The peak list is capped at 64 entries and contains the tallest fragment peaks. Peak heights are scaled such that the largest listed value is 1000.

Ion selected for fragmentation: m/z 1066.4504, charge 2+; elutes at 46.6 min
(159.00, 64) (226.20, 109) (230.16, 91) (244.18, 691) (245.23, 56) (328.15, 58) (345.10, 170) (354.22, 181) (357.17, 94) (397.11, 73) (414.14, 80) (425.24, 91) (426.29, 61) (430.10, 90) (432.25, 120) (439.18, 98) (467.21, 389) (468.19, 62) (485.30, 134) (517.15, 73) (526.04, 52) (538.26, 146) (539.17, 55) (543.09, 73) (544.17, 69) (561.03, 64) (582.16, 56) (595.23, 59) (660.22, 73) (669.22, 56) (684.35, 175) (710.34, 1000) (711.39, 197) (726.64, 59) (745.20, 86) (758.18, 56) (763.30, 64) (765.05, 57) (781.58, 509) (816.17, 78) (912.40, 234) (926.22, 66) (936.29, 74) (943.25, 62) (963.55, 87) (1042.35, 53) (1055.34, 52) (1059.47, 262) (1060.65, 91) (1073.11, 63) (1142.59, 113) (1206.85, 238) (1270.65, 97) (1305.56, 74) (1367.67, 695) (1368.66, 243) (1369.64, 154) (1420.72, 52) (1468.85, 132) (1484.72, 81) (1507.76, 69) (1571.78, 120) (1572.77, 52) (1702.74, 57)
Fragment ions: 244.18 y2, 357.17 y3, 485.30 y5, 710.34 y8, 781.58 y9, 912.40 y10, 1059.47 y11, 1206.85 y12, 1484.72 y14, 1571.78 y15, 230.16 b2, 345.10 b3, 432.25 b4, 561.03 b5, 763.30 b7, 926.22 b8, 1073.11 b9, 226.20 y2-H2O, 467.21 y5-H2O, 538.26 y6-H2O, 328.15 b3-NH3, 414.14 b4-H2O, 543.09 b5-H2O, 745.20 b7-H2O, 1055.34 b9-H2O, 539.17 y6-H2O 13C, 711.39 y8 13C, 1060.65 y11 13C, 1572.77 y15 13C
Top hit: DNDSESDYM(ox)FMAPGAGAIPK
Confidence: secure, 99%
Lower-ranked matches: none
Calculated mass: 2130.8874 Da | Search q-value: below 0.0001 | Measured neutral mass: 2130.886 Da

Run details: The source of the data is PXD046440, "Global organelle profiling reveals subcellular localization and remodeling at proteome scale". Organisms in this study: Homo sapiens and Human coronavirus OC43. Conditions of this sample: strain: HEK293; material: cells. Peptides were generated by digestion with trypsin. Recorded with HCD fragmentation (instrument: Orbitrap Fusion Lumos). Low-resolution MS/MS; allow 0.5 m/z on fragment masses.